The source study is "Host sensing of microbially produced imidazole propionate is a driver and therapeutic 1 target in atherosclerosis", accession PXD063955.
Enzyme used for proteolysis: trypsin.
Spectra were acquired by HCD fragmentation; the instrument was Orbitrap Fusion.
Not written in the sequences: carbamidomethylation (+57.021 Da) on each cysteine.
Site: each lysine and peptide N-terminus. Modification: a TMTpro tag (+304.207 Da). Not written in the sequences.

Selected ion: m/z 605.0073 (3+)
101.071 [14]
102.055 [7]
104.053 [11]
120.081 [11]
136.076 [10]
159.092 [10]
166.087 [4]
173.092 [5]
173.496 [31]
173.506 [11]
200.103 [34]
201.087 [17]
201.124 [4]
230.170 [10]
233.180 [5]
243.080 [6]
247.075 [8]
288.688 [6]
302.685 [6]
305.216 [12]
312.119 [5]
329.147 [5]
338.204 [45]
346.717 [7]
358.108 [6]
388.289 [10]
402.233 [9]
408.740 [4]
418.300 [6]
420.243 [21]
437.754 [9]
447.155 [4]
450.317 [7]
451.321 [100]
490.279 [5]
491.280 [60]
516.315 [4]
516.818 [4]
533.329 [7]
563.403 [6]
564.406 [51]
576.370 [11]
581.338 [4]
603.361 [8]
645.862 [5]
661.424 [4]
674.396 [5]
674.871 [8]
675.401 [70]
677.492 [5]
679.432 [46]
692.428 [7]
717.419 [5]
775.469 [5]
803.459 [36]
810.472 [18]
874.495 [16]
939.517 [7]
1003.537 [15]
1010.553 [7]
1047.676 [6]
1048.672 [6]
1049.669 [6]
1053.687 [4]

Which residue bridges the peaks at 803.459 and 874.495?
A residue mass of 71.037, that of alanine (A), matches the observed gap of 71.036.

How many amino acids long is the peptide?
A total of 11 residues.

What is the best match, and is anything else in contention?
{"DAIAQAEMDLK": "99%"}

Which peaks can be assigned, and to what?
101.071 (immonium Q) | 102.055 (immonium E) | 104.053 (immonium M) | 173.092 (AE-CO internal) | 200.103 (AQ internal) | 201.087 (AE internal) | 247.075 (MD internal) | 305.216 (tag ion) | 329.147 (QAE internal) | 420.243 (b1) | 447.155 (AEMD internal) | 451.321 (y1) | 491.280 (b2) | 564.406 (y2) | 576.370 (a3) | 661.424 (y3-H2O) | 675.401 (b4) | 679.432 (y3) | 775.469 (a5) | 803.459 (b5) | 810.472 (y4) | 874.495 (b6) | 939.517 (y5) | 1003.537 (b7) | 1010.553 (y6)

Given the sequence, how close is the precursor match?
Compared with the calculated m/z (605.0056), the error amounts to +2.9 ppm.

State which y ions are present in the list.
y1, y2, y3, y4, y5 and y6.